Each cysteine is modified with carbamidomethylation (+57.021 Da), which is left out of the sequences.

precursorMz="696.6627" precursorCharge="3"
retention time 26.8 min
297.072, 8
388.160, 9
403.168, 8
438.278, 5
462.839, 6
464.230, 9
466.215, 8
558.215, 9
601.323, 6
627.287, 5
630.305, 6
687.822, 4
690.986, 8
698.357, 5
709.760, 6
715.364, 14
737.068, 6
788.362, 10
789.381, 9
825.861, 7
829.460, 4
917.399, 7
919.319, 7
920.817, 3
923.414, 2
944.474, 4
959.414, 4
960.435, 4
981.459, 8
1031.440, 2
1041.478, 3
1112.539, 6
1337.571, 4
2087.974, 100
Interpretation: KNCLAQDEANDDLYYKK
Reliability: firm
Competing matches: none
Modifications: only the fixed ones | Formula: C89H138N24O32S | Monoisotopic mass: 2086.9630 Da | Precursor error: +1.6 ppm | Neutral mass: 2086.966 Da
Labelled peaks: 2087.974 precursor+; 715.364 b6+; 464.230 y7-NH3++; 690.986 precursor-NH3+++; 403.168 b3+; 825.861 b14++; 1112.539 y9-NH3+; 601.323 y4+; 438.278 y3+; 829.460 y6+; 944.474 y7+; 959.414 b8+; 1041.478 y8-NH3+; 923.414 y15++

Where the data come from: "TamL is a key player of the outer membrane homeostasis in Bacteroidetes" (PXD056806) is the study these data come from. Material from Flavobacterium johnsoniae was analysed. The sample: medium: CYE medium. Digest: trypsin. What were the spectra measured on? timsTOF Pro.